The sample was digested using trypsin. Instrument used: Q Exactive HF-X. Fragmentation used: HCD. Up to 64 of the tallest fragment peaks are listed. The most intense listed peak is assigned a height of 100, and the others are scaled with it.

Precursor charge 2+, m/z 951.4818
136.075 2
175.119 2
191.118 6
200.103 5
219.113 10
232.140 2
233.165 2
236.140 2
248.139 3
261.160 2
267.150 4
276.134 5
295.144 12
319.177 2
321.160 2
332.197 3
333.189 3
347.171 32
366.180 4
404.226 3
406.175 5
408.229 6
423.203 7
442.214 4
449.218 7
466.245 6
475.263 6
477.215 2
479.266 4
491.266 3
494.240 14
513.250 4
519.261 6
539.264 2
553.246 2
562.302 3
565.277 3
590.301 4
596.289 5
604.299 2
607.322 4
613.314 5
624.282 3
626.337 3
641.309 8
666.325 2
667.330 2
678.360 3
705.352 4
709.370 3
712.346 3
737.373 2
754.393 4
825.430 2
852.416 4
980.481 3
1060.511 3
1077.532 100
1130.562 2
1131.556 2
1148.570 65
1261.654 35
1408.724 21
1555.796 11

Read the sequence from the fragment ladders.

The neutral mass calculated from the precursor m/z 951.4818 and charge 2+ is 1900.949 Da.

The y series is read from the C-terminus and starts from water plus a proton (19.018):
y1 175.119: +156.101 = R
y2 232.140: +57.021 = G
y3 333.189: +101.049 = T
y4 404.226: +71.037 = A
y5 475.263: +71.037 = A
y7 705.352: +230.089 = possibly E + T, or M + V
y8 852.416: +147.064 = F
y9 980.481: +128.065 = Q
y10 1077.532: +97.051 = P
y11 1148.570: +71.038 = A
y12 1261.654: +113.084 = L/I
y13 1408.724: +147.070 = F
y14 1555.796: +147.072 = F
Difference between MH+ and the last y ion: 346.16 = an unassigned stretch

b ladder, read from the N-terminal end, beginning with a proton (1.007):
b2 219.113: +218.106 = possibly A + F
b3 347.171: +128.058 = Q
b4 494.240: +147.069 = F
b5 641.309: +147.069 = F
b6 754.393: +113.084 = L/I
b7 825.430: +71.037 = A

The steps fix [218.106 Da]QFFLAPQF[230.089 Da]AATGR, where a mass stands for residues that they leave open. Mass does not tell L from I, so L stands for either.

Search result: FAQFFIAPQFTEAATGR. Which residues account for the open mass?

218.106 = FA (calculated 218.106)
230.089 = TE (calculated 230.090)
Its calculated mass is 1900.947 Da, and the precursor gives 1900.949.

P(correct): 99%
Fragment annotation:
- 175.119: y1
- 191.118: a2
- 200.103: internal AQ
- 219.113: b2
- 232.140: y2
- 233.165: internal FI-CO
- 248.139: internal QF-CO
- 261.160: internal FI
- 267.150: internal FF-CO
- 276.134: internal QF
- 295.144: internal FF
- 319.177: a3
- 332.197: internal FIA
- 333.189: y3
- 347.171: b3
- 404.226: y4
- 408.229: internal FFI
- 423.203: internal QFF
- 466.245: a4
- 475.263: y5
- 477.215: b4-NH3
- 479.266: internal FFIA
- 494.240: b4
- 539.264: y10 2+
- 613.314: a5
- 624.282: b5-NH3
- 641.309: b5
- 705.352: y7
- 737.373: b6-NH3
- 754.393: b6
- 825.430: b7
- 852.416: y8
- 980.481: y9
- 1060.511: y10-NH3
- 1077.532: y10
- 1130.562: y11-H2O
- 1148.570: y11
- 1261.654: y12
- 1408.724: y13
- 1555.796: y14